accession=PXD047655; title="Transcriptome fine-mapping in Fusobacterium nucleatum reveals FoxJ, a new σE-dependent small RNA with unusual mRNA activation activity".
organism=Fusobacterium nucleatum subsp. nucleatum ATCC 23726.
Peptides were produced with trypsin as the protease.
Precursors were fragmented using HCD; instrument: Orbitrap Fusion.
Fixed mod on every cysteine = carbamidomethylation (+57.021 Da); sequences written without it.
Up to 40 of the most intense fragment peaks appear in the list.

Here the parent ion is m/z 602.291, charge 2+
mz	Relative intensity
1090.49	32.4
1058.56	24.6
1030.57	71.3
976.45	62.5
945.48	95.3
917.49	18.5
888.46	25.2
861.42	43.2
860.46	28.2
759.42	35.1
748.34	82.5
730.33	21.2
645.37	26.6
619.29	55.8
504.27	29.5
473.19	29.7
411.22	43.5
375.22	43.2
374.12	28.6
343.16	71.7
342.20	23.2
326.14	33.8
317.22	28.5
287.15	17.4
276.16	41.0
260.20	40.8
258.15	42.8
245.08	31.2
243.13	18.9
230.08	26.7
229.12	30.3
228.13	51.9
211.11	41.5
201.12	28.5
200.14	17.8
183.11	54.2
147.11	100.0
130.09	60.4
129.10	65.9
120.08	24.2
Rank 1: LNDLEDEVEK
Confidence: 99%
Mods: none | Elemental formula: C50H82N12O22 | Calculated mass: 1202.5667 Da | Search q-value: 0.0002 | Species: Fusobacterium nucleatum | Precursor neutral mass: 1202.567 Da | Stretches of unproven order: none
Peak labels:
147.11: y1
276.16: y2
375.22: y3
504.27: y4
619.29: y5
748.34: y6
861.42: y7
976.45: y8
1090.49: y9
228.13: b2
343.16: b3
129.10: y1-H2O
130.09: y1-NH3
258.15: y2-H2O
730.33: y6-H2O
211.11: b2-NH3
326.14: b3-NH3
200.14: a2
201.12: internal DL-CO
229.12: internal DL
230.08: internal ND
243.13: internal LE
245.08: internal ED
374.12: internal EDE
473.19: internal DLED
Apparently also in the isolation window: FRELVNEGLK, 2+, precursor 602.84. Ions: y2 260.20, y3 317.22, b5 645.37, b6 759.42, b7 888.46, b8 945.48, b9 1058.56